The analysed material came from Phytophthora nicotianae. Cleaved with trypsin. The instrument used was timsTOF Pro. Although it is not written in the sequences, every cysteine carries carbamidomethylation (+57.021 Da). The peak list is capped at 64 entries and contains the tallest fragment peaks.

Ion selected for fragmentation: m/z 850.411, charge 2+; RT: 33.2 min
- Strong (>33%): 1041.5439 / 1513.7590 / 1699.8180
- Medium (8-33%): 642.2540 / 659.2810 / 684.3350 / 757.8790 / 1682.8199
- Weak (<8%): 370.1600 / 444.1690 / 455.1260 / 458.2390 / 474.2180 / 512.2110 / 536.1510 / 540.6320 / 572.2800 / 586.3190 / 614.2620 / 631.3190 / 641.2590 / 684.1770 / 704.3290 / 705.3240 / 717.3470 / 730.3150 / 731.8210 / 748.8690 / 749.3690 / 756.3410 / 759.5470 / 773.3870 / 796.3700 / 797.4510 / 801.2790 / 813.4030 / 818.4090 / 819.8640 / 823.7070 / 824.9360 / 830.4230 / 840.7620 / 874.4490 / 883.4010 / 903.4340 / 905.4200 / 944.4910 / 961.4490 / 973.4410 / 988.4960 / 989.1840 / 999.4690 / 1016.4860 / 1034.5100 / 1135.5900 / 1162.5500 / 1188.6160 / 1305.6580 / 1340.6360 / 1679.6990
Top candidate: GEPNNFPFLPEPADR
Probability: 90%
Runners-up: none close
Monoisotopic mass: 1698.8002 Da; Share of listed intensity explained: 74%; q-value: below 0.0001; Order not shown by the fragments: G1-E2, P3-N5, F8-L9, P10-E11, P12-R15
Fragment matches:
  1699.8180 parent
  1513.7590 y13
  1041.5439 y9
  684.3350 y6
  659.2810 b6
  642.2540 b6-NH3
  1188.6160 y10
  1016.4860 b9
  512.2110 b5
  458.2390 y4
  999.4690 b9-NH3
  944.4910 y8
  813.4030 y14-NH3++
  988.4960 a9
  756.3410 b7
  748.8690 y13-NH3++